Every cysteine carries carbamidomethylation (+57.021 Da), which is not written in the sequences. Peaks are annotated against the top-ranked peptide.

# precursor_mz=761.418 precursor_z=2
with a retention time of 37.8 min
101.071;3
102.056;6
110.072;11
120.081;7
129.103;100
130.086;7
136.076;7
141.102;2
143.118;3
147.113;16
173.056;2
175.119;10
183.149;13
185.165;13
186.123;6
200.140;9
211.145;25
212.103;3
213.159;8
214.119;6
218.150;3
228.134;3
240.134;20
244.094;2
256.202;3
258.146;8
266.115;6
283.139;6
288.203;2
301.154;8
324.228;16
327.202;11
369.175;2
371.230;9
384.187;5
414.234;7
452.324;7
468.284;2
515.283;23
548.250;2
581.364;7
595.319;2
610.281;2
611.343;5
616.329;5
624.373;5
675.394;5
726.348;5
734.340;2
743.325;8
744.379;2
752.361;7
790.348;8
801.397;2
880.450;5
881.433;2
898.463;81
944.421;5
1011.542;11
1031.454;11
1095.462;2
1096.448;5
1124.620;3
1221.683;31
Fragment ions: y1+ 147.113; y2+ 218.150; y5+ 515.283; y6+ 616.329; y7+ 744.379; y9+ 898.463; y10+ 1011.542; y11+ 1124.620; y12+ 1221.683; y12++ 611.343; y13++ 675.394; b1+ 173.056; b2+ 301.154; b5+ 624.373; y1-H2O+ 129.103; y1-NH3+ 130.086; y2-H2O+ 200.140; y9-H2O+ 880.450; y9-NH3+ 881.433; b2-H2O+ 283.139; PLL internal 324.228; PEAA internal 369.175; PGQT internal 384.187; KPLL internal 452.324; PGQTPE internal 610.281; Imm-Q 101.071; Imm-E 102.056
Sequences that fit:
* [Carbamyl]-EKPLLPGQTPEAAK, high, 99%
Mods: carbamylation on the N-terminus; Calculated mass: 1520.8199 Da; Share of listed intensity explained: 59%; Backbone bonds with an ion: 10 of 13; Protein match: Protein NDRG2 (NDRG2, Q9UN36); Position in protein: 12-25; Protein's organism: Homo sapiens; Precursor neutral mass: 1520.821 Da

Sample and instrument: Species sampled: Homo sapiens. Recorded for this sample: material: liver tissue; method: LC-MS/MS, Q Exactive HF. Peptide fragmentation: HCD.